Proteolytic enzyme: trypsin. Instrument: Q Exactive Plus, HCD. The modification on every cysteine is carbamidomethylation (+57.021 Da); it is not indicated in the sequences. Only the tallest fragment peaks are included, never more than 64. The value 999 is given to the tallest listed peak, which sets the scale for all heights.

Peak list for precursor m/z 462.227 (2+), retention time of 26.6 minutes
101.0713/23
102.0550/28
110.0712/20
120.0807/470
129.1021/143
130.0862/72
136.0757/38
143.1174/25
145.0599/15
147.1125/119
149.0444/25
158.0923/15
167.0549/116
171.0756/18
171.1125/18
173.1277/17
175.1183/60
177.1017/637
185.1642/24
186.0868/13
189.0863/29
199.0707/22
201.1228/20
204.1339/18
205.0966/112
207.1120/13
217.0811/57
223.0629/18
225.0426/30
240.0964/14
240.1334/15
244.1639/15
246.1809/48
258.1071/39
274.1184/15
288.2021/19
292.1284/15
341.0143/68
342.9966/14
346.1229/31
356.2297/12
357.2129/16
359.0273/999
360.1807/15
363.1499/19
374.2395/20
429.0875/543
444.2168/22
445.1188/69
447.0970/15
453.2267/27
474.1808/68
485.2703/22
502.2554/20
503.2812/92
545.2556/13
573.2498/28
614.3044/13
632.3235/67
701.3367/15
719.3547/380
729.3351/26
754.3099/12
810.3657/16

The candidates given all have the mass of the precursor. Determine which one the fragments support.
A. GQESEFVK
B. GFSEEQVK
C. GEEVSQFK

B, GFSEEQVK.

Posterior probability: 99%
Fragment annotation: 101.0713 imm. Q, 102.0550 imm. E, 120.0807 imm. F, 129.1021 y(1)-H2O, 130.0862 y(1)-NH3, 147.1125 y(1), 177.1017 a(2), 189.0863 SE-CO internal, 199.0707 SE-H2O internal, 205.0966 b(2), 217.0811 SE internal, 240.0964 EQ-H2O internal, 246.1809 y(2), 258.1071 EQ internal, 274.1184 b(3)-H2O, 292.1284 b(3), 346.1229 SEE internal, 356.2297 y(3)-H2O, 357.2129 y(3)-NH3, 360.1807 y(6)^2, 374.2395 y(3), 474.1808 SEEQ internal, 485.2703 y(4)-H2O, 503.2812 y(4), 632.3235 y(5), 719.3547 y(6)